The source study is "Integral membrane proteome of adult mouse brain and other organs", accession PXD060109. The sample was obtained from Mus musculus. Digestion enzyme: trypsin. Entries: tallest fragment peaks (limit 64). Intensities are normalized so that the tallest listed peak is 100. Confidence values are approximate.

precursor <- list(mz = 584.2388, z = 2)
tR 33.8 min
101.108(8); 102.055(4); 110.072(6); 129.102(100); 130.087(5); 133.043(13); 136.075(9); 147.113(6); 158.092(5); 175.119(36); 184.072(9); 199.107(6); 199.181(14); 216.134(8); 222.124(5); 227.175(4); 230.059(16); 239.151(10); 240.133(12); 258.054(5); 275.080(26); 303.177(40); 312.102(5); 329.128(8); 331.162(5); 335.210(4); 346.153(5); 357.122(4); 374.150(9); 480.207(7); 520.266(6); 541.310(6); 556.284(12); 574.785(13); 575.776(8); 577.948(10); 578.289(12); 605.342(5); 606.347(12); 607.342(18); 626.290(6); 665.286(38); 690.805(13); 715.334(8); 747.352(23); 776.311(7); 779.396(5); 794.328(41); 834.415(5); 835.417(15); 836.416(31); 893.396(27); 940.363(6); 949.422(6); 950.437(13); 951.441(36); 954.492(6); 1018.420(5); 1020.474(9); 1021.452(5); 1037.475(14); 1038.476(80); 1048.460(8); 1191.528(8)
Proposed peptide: C(+57.02)NVEGQC(+71.04)MR
Reliability: 75%
Competing matches: nothing close
Measured neutral mass: 1166.463 Da
Annotation: {"E immonium": 102.055, "a1": 133.043, "y1-NH3": 158.092, "y1": 175.119, "b2-NH3": 258.054, "b2": 275.080, "a3": 346.153, "b3-NH3": 357.122, "b3": 374.150, "y3": 480.207, "y5": 665.286, "y6-H2O": 776.311, "y6": 794.328, "y7": 893.396}